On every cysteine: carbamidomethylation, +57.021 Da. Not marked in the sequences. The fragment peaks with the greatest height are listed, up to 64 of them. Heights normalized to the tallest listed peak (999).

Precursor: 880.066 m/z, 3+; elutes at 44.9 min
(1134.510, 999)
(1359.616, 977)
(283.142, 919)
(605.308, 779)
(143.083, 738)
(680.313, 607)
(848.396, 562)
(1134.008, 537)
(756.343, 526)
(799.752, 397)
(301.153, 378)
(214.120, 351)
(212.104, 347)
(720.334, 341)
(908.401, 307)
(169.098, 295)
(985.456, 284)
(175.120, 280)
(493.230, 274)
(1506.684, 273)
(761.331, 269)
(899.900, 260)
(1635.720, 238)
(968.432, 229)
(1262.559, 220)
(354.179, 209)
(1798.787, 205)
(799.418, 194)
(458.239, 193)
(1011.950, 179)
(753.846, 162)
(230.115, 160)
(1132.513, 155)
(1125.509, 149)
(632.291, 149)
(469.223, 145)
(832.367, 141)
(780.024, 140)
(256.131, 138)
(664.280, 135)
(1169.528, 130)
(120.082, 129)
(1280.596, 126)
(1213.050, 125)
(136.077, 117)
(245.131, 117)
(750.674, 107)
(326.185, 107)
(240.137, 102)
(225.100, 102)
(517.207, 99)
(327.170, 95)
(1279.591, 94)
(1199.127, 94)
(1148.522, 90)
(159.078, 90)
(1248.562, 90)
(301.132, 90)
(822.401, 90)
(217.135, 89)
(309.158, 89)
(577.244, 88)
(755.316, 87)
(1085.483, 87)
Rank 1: AAASAPFSHYEFPGGYHQDFGPER
Estimated probability: 0.99
Close rivals: -
Mods: none | Chemical formula: C121H160N32O36 | Calculated monoisotopic mass: 2637.1673 Da | Backbone bonds with an ion: 19 of 23 | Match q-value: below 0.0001 | Species: Trichoplusia ni | Observed mass: 2637.176 Da | Order not fixed by the main ion series: G21-E23
Assigned peaks: [(120.082, "imm(F)"), (136.077, "imm(Y)"), (143.083, "b2"), (159.078, "int AS"), (169.098, "int AP"), (175.120, "y1"), (212.104, "int PGG"), (214.120, "b3"), (217.135, "int PF-CO"), (225.100, "int SH"), (230.115, "int AAS"), (245.131, "int PF"), (256.131, "int SAP"), (283.142, "b4-H2O"), (301.132, "int HY"), (301.153, "b4"), (327.170, "int ASAP"), (354.179, "b5-H2O"), (458.239, "y4"), (469.223, "int PFSH"), (493.230, "y8++"), (517.207, "int SHYE"), (577.244, "int HYEF"), (605.308, "y5"), (632.291, "int PFSHY"), (680.313, "y12++"), (720.334, "y6"), (753.846, "y13++"), (761.331, "int PFSHYE"), (822.401, "b9-H2O"), (848.396, "y7"), (899.900, "y15++"), (968.432, "y16++"), (985.456, "y8"), (1011.950, "y17++"), (1085.483, "y18++"), (1132.513, "b11"), (1134.008, "y19++"), (1134.510, "y19++ M+1"), (1148.522, "y9"), (1169.528, "y20++"), (1213.050, "y21++"), (1248.562, "y22++"), (1262.559, "y11"), (1279.591, "b12"), (1280.596, "b12 M+1"), (1359.616, "y12"), (1506.684, "y13"), (1635.720, "y14"), (1798.787, "y15")]

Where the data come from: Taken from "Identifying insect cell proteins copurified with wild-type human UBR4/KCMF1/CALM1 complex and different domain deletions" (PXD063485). The origin of the sample is Trichoplusia ni. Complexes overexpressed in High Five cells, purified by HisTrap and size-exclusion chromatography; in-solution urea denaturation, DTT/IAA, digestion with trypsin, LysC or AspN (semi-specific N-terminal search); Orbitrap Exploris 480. Recorded for this sample: strain: High Five cells; material: purified recombinant human UBR4/KCMF1/CALM1 complex with copurified insect proteins; extract: HisTrap affinity and size-exclusion purification. The proteins were cleaved with trypsin. These are HCD spectra acquired on Orbitrap Exploris 480.